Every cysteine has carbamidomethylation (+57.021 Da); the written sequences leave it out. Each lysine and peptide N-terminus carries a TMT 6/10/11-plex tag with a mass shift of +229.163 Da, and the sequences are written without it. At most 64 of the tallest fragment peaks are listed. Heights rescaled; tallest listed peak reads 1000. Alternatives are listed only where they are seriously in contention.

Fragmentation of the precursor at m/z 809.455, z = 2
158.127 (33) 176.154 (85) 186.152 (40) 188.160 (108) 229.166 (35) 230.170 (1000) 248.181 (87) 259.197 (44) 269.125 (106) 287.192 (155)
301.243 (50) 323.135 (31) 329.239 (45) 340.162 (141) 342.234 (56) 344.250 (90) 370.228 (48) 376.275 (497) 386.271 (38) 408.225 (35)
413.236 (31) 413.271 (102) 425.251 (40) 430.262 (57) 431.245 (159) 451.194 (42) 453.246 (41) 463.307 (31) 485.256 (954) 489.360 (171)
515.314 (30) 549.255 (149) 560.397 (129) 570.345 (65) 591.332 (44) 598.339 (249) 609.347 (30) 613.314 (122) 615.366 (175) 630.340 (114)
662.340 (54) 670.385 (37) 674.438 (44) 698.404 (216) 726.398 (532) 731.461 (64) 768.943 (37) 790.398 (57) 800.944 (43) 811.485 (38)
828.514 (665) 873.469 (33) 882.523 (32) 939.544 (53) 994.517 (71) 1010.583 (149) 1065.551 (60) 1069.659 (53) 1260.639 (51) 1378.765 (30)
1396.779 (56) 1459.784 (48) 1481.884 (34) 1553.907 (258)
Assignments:
- 376.275: y(1) +K
- 489.360: y(2) +L
- 560.397: y(3) +A
- 674.438: y(4) +N
- 731.461: y(5) +G
- 828.514: y(6) +P
- 1069.659: y(8) +LQ
- 287.192: b(1) +G
- 549.255: b(3) +M[Oxidation]D
- 662.340: b(4) +L
- 790.398: b(5) +Q
- 811.485: y(6)-NH3
- 939.544: y(7)-NH3
- 370.228: b(2)-CH4SO
- 485.256: b(3)-CH4SO
- 598.339: b(4)-CH4SO
- 726.398: b(5)-CH4SO
- 994.517: b(8)-CH4SO
- 1065.551: b(9)-CH4SO
- 259.197: a(1)
- 800.944: parent-NH3²⁺
- 269.125: int(PGN)
- 340.162: int(PGNA)
- 453.246: int(PGNAL)
- 230.170: whole tag
Leading candidate: GM[Oxidation]DLQPGNALK (prob. 0.99)
Modifications: oxidation on M2 | Elemental formula: C64[13C]8H122N16[15N]2O21S | Calculated mass: 1616.8962 Da | Intensity explained: 66% | Bonds covered: 9 of 10 | Protein match: Leucine-rich repeat-containing protein 47 (LRRC47, Q8N1G4) | Residues: 343-353 | Protein's organism: Homo sapiens | Residues whose order the peaks leave open: M2-D3

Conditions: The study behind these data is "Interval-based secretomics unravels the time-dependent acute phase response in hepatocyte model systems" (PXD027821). Species sampled: Homo sapiens. Experimental condition: material: secretome (cell culture supernatant). Proteins were cut into peptides with trypsin. MS used: Q Exactive.